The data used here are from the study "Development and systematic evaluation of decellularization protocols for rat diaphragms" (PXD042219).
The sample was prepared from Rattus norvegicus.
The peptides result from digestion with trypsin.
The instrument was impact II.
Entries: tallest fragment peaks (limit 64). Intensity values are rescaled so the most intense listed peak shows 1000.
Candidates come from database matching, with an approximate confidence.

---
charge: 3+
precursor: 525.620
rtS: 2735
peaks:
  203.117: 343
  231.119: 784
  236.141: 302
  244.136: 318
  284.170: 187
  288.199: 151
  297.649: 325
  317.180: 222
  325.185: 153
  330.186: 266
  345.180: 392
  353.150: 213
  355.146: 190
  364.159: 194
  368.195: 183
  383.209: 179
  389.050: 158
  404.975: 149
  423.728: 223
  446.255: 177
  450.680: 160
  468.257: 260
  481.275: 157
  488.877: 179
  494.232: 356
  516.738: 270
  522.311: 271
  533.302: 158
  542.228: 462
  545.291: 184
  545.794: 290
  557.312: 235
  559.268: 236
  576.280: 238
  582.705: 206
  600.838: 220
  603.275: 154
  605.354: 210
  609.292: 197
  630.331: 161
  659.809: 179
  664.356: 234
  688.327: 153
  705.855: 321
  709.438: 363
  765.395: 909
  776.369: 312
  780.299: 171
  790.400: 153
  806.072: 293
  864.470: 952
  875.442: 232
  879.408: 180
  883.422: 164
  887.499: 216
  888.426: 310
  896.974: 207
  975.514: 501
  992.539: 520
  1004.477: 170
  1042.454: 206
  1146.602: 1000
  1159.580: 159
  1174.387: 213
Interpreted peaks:
m/z 288.199: y2 +IR
m/z 522.311: y4 +PH
m/z 765.395: y6 +NE
m/z 383.209: y6++
m/z 864.470: y7 +V
m/z 992.539: y8 +Q
m/z 545.291: y9++ +P
m/z 1146.602: y10 +G
m/z 231.119: b2 +VM
m/z 330.186: b3 +V
m/z 317.180: y5-H2O++
m/z 423.728: y7-H2O++
m/z 975.514: y8-NH3
m/z 664.356: y12-NH3++
m/z 468.257: b5-H2O
m/z 325.185: internal PQV
m/z 364.159: internal EPH
Likeliest peptide: VMVVGPQVNEPHIR
Chance of being right: 99%
Close rivals: n/a
PTMs: none
Chemical formula: C69H115N21O19S
Calculated monoisotopic mass: 1573.8399 Da
Intensity explained: 39%
Neutral mass: 1573.838 Da